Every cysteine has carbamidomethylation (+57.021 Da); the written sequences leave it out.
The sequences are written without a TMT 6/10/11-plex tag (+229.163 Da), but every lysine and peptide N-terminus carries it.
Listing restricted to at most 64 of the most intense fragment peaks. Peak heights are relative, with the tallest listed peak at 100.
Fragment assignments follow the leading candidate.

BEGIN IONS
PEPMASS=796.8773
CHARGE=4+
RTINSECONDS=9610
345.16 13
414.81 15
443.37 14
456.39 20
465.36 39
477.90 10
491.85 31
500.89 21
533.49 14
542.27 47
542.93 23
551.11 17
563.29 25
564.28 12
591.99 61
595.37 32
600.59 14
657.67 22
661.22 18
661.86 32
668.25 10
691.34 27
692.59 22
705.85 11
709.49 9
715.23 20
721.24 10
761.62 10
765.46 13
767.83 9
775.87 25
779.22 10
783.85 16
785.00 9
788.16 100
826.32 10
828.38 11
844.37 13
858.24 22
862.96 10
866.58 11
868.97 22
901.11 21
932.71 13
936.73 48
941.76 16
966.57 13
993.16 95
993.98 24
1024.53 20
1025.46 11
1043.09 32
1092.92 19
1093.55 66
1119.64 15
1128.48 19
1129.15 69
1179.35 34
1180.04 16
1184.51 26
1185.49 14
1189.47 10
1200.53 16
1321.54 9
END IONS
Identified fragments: 563.29 (y4), 765.46 (y6 +SD), 866.58 (y7 +T), 1024.53 (y9 +GT), 1184.51 (y10 +C), 1321.54 (y11 +H), 901.11 (y15^2), 936.73 (y16^2 +A), 993.16 (y17^2 +I), 1092.92 (y19^2 +TV), 1128.48 (y20^2 +A), 1179.35 (y21^2 +T), 345.16 (b1 +N(deam)), 691.34 (b4 +SVC), 828.38 (b5 +H), 414.81 (b5^2), 465.36 (b6^2 +T), 500.89 (b7^2 +A), 1200.53 (b9 +TV), 657.67 (b10^2 +I), 932.71 (b15^2), 721.24 (b17^3 +HC), 966.57 (b24^3), 661.22 (y5-NH3 or y11^2), 564.28 (y4 iso1), 1025.46 (y9 iso1), 1185.49 (y10 iso1)
Suggested sequence: N(deam)SVCHTATVIANSFMHCGTTSDQFLR (probable)
Mods: deamidation on N1
Molecular formula: C131[13C]4H211N38[15N]O44S3
Theoretical neutral mass: 3183.4739 Da
Mass error: +1.9 ppm
Cleavages seen: 15 of 25
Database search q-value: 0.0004
Protein match: 26S proteasome non-ATPase regulatory subunit 1 (PSMD1, Q99460)
Protein positions: 362-387
Observed mass: 3183.480 Da
Order not shown by the fragments: S2-C4, T8-V9, N12-M15, G18-T19, S21-D22, Q23-F24, L25-R26

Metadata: Source organism: Homo sapiens. enzyme=trypsin. Run on Orbitrap Fusion Lumos, fragmented with CID. Low-resolution MS/MS; allow 0.5 m/z on fragment masses.